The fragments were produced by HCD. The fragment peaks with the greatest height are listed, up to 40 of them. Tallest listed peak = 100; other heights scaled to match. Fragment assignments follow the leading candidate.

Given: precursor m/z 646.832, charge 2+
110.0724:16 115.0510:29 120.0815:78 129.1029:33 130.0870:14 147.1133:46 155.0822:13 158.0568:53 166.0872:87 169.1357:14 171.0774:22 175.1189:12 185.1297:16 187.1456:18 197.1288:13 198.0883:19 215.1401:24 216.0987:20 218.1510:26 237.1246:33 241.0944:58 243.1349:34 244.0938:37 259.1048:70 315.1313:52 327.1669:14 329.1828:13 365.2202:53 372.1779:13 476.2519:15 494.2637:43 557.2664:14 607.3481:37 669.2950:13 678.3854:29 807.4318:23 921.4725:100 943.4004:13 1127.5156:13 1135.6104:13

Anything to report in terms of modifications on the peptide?
Yep: carbamylation on the N-terminus.

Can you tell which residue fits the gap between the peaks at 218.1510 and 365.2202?
The separation is 147.0692, consistent with phenylalanine (F) at residue mass 147.0684.

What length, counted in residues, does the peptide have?
Peptide length = 11 residues.

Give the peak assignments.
[(120.08, "imm. F"), (129.10, "y1-H2O"), (130.09, "y1-NH3"), (147.11, "y1"), (158.06, "b1"), (185.13, "AL internal"), (187.15, "TL-CO internal"), (197.13, "TL-H2O internal"), (215.14, "TL internal"), (216.10, "NE-CO internal"), (218.15, "y2"), (241.09, "b2-H2O"), (243.13, "LE internal"), (244.09, "NE internal"), (259.10, "b2"), (315.13, "NEA internal"), (329.18, "TLN internal"), (365.22, "y3"), (476.25, "y4-H2O"), (494.26, "y4"), (607.35, "y5"), (678.39, "y6"), (807.43, "y7"), (921.47, "y8"), (1135.61, "y10")]

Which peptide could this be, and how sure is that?
(carb)-NTLNEALEFAK, almost certain

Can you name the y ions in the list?
y1, y2, y3, y4, y5, y6, y7, y8 and y10.

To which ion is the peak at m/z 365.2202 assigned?
m/z 365.2202 is y3: the last 3 residues (FAK), charge 1+.

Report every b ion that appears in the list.
b1 and b2.

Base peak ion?
m/z 921.4725: y8, the last 8 residues (NEALEFAK), charge 1+.